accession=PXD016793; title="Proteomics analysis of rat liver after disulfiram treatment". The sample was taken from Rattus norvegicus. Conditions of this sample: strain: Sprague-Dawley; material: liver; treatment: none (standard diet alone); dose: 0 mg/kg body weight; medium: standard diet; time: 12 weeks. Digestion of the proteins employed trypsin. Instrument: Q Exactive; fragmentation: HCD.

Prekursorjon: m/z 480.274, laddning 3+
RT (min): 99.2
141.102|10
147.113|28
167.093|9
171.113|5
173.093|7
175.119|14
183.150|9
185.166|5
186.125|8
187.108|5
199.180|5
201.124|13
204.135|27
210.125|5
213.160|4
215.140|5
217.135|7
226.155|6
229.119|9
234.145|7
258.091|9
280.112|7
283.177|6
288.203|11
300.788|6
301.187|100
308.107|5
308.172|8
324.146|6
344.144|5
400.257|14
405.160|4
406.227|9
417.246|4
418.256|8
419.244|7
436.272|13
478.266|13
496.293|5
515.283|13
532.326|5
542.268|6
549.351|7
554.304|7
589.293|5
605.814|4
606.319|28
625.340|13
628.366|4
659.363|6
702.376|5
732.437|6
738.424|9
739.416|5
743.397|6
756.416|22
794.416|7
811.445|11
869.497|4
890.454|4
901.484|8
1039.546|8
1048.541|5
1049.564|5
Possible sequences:
1. (+57.02)-KIHLFDIDVPGK 0.55
2. K(+57.02)IHLFDIDVPGK 0.20
3. KIH(+57.02)LFDIDVPGK 0.10
Same sequence; the site is what is uncertain.
Protein's organism: Rattus norvegicus
Peak assignments for the leading candidate: 141.102: b2-H2O++, 147.113: y1+, 186.125: b1+, 187.108: y2-NH3+, 201.124: int DI-CO, 204.135: y2+, 210.125: b3-NH3++, 229.119: int DI, 283.177: y3-H2O+, 301.187: y3+, 344.144: int DID, 400.257: y4+, 406.227: b6++, 418.256: b3-H2O+, 419.244: b3-NH3+, 436.272: b3+, 515.283: y5+, 532.326: b4-NH3+, 549.351: b4+, 628.366: y6+, 743.397: y7+, 794.416: b6-NH3+, 811.445: b6+, 890.454: y8+, 1039.546: b8+